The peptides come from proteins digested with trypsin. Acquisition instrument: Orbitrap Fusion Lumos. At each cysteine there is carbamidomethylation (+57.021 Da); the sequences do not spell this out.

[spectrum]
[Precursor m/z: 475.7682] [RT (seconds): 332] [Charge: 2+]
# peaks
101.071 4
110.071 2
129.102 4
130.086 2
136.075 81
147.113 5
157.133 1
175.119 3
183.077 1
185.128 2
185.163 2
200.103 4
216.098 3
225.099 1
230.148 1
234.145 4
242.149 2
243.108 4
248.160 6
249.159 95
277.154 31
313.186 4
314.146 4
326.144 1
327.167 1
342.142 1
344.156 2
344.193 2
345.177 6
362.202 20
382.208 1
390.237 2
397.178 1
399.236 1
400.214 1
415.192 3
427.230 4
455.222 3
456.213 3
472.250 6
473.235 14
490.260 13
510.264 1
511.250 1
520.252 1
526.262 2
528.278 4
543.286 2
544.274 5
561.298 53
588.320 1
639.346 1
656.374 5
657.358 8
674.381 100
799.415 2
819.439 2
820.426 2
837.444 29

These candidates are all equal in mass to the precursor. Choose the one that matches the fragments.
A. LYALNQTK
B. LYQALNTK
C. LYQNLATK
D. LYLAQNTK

D, sequence LYLAQNTK. Matched b and y ions per candidate: 6 for A, 6 for B, 5 for C and 9 for D.

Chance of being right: 0.99
What each peak is: 147.113 -> y1, 248.160 -> y2, 362.202 -> y3, 490.260 -> y4, 561.298 -> y5, 674.381 -> y6, 837.444 -> y7, 277.154 -> b2, 390.237 -> b3, 129.102 -> y1-H2O, 130.086 -> y1-NH3, 230.148 -> y2-H2O, 344.193 -> y3-H2O, 345.177 -> y3-NH3, 472.250 -> y4-H2O, 473.235 -> y4-NH3, 543.286 -> y5-H2O, 544.274 -> y5-NH3, 656.374 -> y6-H2O, 657.358 -> y6-NH3, 819.439 -> y7-H2O, 249.159 -> a2, 157.133 -> int(LA-CO), 185.128 -> int(LA), 200.103 -> int(AQ), 216.098 -> int(NT), 243.108 -> int(QN), 313.186 -> int(LAQ), 314.146 -> int(AQN), 326.144 -> int(QNT-H2O), 344.156 -> int(QNT), 415.192 -> int(AQNT), 427.230 -> int(LAQN), 101.071 -> imm Q, 136.075 -> imm Y